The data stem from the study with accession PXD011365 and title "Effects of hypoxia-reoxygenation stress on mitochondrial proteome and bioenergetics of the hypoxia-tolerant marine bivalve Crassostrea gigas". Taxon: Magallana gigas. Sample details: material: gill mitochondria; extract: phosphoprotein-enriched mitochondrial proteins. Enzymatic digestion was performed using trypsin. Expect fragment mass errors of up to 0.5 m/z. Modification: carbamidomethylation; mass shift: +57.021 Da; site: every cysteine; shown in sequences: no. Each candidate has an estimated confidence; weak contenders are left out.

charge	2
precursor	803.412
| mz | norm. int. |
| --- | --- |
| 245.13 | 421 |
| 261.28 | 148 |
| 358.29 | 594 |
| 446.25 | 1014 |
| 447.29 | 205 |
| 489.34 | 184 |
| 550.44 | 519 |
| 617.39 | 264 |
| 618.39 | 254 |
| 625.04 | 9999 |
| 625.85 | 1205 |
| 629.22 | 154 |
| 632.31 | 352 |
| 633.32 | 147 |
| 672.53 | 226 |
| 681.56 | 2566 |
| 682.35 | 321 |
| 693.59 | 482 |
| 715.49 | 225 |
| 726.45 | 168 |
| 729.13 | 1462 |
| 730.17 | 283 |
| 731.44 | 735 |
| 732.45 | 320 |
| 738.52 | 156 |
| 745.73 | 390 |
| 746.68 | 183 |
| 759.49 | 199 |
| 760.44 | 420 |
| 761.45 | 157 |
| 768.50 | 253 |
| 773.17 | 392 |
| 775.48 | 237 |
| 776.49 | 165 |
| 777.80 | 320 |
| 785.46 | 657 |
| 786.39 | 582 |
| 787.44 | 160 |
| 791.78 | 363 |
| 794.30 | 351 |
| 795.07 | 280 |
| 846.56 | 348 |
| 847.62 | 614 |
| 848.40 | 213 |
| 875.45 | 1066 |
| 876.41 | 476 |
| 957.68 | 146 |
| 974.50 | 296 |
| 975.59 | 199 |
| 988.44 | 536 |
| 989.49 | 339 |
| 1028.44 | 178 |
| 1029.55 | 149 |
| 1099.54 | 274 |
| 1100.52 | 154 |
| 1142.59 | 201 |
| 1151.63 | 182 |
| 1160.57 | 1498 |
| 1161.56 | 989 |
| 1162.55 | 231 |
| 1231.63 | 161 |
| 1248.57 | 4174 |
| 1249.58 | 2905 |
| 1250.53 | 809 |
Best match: MIIPYIDKWPQAM
Assignment confidence: 0.99
Next best: n/a
PTMs: none | Calculated monoisotopic mass: 1604.8095 Da | Cleavages seen: 7 of 12 | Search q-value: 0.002 | Neutral mass: 1604.809 Da | Cleavage: one end was not made by the enzyme | Order not shown by the fragments: M1-I2, P4-Y5, P10-M13
Explained peaks:
* 625.04 = y10++
* 1248.57 = y10
* 1249.58 = y10 isotope
* 681.56 = y11++
* 1160.57 = b9
* 729.13 = b12++ or y12-H2O++
* 875.45 = y7
* 446.25 = y4
* 1161.56 = b9 isotope
* 731.44 = b6
* 358.29 = b3
* 988.44 = y8
* 876.41 = y7 isotope
* 245.13 = b2
* 760.44 = y6
* 632.31 = y5
* 846.56 = b7
* 989.49 = y8 isotope
* 732.45 = b6 isotope
* 974.50 = b8
* 618.39 = b5
* 447.29 = y4 isotope
* 1142.59 = b9-H2O
* 975.59 = b8 isotope
* 761.45 = y6 isotope
* 633.32 = y5 isotope